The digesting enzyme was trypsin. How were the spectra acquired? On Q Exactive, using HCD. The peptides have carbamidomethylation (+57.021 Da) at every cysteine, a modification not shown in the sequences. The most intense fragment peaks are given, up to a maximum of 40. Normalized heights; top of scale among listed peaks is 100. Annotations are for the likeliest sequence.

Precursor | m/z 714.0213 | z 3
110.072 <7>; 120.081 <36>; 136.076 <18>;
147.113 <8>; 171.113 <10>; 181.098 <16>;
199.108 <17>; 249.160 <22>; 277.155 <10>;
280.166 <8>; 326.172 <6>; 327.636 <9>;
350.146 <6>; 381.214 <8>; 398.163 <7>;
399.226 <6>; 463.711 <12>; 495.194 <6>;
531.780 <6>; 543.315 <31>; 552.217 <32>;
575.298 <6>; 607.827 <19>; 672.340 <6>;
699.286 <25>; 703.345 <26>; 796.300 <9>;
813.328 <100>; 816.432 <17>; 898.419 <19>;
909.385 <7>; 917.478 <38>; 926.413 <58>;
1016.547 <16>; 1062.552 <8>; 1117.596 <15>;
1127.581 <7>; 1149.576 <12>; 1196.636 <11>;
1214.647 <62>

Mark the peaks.
y1+	147.11
y5+	543.32
y6+	703.35
y7+	816.43
y8+	917.48
y9+	1016.55
y10+	1117.60
y11+	1214.65
y11++	607.83
b5+	495.19
b6+	552.22
b7+	699.29
b7++	350.15
b8+	813.33
b9+	926.41
b9++	463.71
y11-H2O+	1196.64
b8-NH3+	796.30
b8-H2O++	398.16
b9-NH3+	909.39
a9+	898.42
int. VA	171.11
int. PT-H2O	181.10
int. PT	199.11
int. PEV	326.17
int. PTVT	399.23
int. PTVTLC	672.34
imm. H	110.07
imm. F	120.08

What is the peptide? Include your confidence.
HGGENGFNIPTVTLCPEVAK 99%

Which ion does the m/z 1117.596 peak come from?
Ion y10+ is the peak at m/z 1117.596: the last 10 residues (TVTLCPEVAK), charge 1+.

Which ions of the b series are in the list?
b5, b6, b7, b8 and b9.

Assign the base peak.
The peak at m/z 813.328 belongs to b8+, i.e. the first 8 residues (HGGENGFN), charge 1+.

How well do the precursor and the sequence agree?
Computed m/z 714.0212, giving +0.1 ppm error.